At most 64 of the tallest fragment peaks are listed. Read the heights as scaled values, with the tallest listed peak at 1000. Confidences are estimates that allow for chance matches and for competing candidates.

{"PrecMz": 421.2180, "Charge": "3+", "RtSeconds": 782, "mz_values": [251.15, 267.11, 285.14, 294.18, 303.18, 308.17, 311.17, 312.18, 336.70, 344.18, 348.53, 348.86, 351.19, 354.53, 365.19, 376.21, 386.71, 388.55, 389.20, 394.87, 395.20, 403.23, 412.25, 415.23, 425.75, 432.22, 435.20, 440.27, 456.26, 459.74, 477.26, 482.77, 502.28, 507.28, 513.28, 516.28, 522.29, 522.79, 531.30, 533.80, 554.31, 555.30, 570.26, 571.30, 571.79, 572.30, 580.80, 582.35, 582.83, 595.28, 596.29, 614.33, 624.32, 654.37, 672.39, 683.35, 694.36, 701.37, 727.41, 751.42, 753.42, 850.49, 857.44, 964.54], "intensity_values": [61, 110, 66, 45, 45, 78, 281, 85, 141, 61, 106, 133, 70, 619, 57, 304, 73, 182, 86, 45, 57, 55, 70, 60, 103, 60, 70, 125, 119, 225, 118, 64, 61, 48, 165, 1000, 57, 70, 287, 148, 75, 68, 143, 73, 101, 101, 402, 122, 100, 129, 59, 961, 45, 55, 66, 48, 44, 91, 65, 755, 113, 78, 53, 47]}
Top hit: TELTREELDR, probability 90%
Mods: none
Elemental formula: C51H88N16O21
Theoretical neutral mass: 1260.6310 Da
Error: +0.9 ppm
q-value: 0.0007
Taxon: Myxococcus xanthus
Observed mass: 1260.632 Da
Stretches of unproven order: T4-E7, L8-R10
Ion assignments: {"403.23": "y3", "459.74": "y7²⁺", "516.28": "y8²⁺", "580.80": "y9²⁺", "507.28": "y8-H2O²⁺", "571.79": "y9-H2O²⁺", "572.30": "y9-H2O²⁺ M+1"}
Likely interfering peptide: SLPNVPVDHKR, 3+, precursor 421.24. Ions: y3 440.27, y4 555.30, y6 751.42, y7 850.49, y8 964.54

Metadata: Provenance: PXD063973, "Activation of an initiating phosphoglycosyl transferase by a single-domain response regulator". Sample species: Myxococcus xanthus DK 1622. Experimental condition: strain: DK1622 background; material: cells. Protease: trypsin. Spectra were recorded on Orbitrap Exploris 480 using HCD fragmentation.